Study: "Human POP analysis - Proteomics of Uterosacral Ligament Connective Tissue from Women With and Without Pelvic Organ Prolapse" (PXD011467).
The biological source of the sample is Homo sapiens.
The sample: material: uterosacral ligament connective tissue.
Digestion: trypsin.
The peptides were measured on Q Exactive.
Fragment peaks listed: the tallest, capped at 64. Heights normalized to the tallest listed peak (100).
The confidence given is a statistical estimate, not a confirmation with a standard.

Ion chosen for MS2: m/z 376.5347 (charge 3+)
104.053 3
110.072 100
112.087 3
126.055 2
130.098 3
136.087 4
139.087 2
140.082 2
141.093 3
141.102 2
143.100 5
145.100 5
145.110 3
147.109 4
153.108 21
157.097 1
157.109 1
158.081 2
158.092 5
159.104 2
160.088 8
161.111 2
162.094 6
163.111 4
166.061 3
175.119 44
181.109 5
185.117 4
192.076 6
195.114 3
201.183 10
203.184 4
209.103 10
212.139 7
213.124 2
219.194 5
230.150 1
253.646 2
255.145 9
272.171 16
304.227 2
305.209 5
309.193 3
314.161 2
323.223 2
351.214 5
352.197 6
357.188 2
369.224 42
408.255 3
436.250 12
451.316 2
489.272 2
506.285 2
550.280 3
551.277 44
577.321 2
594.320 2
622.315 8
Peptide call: [+304.2054]-MDAHPPR (99%)
Modifications: an iTRAQ 8-plex tag on the N-terminus; Molecular formula: C41[13C]7H78N15[15N]O13S; Calculated mass: 1126.5860 Da; Intensity explained: 70%; Backbone bonds with an ion: 6 of 6; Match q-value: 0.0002; Residues the ladder does not order: none
What each peak is: 104.053 -> immonium M; 110.072 -> immonium H; 112.087 -> immonium R-NH3; 157.109 -> y1-H2O; 158.092 -> y1-NH3; 175.119 -> y1; 181.109 -> internal AH-CO; 185.117 -> y3++; 195.114 -> internal PP; 209.103 -> internal AH; 253.646 -> y4++; 255.145 -> y2-NH3; 272.171 -> y2; 351.214 -> y3-H2O; 352.197 -> y3-NH3; 369.224 -> y3; 408.255 -> a1; 436.250 -> b1; 506.285 -> y4; 551.277 -> b2; 577.321 -> y5; 594.320 -> a3; 622.315 -> b3